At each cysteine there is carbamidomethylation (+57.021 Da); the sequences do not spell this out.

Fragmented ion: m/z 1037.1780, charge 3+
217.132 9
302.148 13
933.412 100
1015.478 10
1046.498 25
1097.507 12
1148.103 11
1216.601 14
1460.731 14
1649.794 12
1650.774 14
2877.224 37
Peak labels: 933.41 [y8] | 1046.50 [y9 +L] | 1216.60 [y11 +GL] | 1460.73 [y13 +PF] | 1649.79 [b15] | 302.15 [PFG internal]
Call: EADGIPHPVPFDLFNPFGLLPEQSESEK
Conf.: tentative
Measured neutral mass: 3108.512 Da

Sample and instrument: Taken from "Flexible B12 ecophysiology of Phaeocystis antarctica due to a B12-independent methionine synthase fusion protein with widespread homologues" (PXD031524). Taxonomy: Phaeocystis antarctica. The digest was prepared with trypsin. For these measurements the instrument was Q Exactive.